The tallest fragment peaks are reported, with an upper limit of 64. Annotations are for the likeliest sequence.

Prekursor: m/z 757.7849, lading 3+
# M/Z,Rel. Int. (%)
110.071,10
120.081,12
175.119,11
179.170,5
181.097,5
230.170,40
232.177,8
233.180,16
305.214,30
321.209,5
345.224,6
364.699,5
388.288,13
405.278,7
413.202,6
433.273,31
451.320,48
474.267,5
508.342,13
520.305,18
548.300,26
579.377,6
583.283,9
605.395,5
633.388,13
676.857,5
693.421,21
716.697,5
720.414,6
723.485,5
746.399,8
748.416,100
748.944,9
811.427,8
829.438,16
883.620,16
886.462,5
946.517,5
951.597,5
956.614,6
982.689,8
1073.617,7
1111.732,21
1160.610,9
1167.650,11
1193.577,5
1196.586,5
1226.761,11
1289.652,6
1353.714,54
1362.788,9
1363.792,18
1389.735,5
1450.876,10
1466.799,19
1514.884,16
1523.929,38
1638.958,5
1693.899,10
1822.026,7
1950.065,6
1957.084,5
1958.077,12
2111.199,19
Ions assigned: 748.416 is b4; 451.320 is y1; 1523.929 is y8; 433.273 is b1; 305.214 is intact tag; 1111.732 is y4; 520.305 is b2; 883.620 is y2; 633.388 is b3; 1226.761 is y5; 1160.610 is b8; 982.689 is y3; 405.278 is a1; 1289.652 is b9; 413.202 is int(SLDP); 605.395 is a3; 1638.958 is y9; 946.517 is b6
Peptide matches:
1) [TMTpro]-QSLDPTVDEVK[TMTpro]K[TMTpro] (0.99)
Theoretical neutral mass: 2270.3303 Da | Source protein: Regulatory-associated protein of mTOR (Rptor, Q8K4Q0) | Protein positions: 121-132 | Measured neutral mass: 2270.333 Da | Order not shown by the fragments: P5-T6

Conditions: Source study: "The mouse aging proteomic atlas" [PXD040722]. Organism of origin: Mus musculus. The proteins were cleaved with trypsin. Spectra from Orbitrap Fusion Lumos.